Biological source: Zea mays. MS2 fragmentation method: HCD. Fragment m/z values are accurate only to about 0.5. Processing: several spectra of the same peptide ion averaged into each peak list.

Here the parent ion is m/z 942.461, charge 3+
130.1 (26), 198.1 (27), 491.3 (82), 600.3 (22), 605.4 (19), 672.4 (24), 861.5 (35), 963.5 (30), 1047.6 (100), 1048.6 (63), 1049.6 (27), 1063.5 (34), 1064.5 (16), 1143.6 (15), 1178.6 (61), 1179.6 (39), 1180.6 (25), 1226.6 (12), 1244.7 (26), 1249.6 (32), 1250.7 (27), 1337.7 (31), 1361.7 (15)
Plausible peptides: {"EGFESGKDLVVTVQSAMGEEQIC[Carbamidomethyl]ALK": "fairly confident"}
Modified residues: carbamidomethylation on C23
Molecular formula: C120H197N31O43S2
Explained intensity: 73%
Backbone bonds with an ion: 7 of 25
Assigned peaks:
| m/z | ion |
|---|---|
| 1047.6 | y9 |
| 491.3 | y4 |
| 1048.6 | y9 isotope |
| 1178.6 | y10 |
| 1179.6 | y10 isotope |
| 861.5 | y7 |
| 1249.6 | y11 |
| 963.5 | b9 |
| 1250.7 | y11 isotope |
| 130.1 | y1-NH3 |
| 1244.7 | b12-H2O |
| 672.4 | b13-H2O 2+ |
| 1361.7 | b13 |
| 1143.6 | b11-H2O |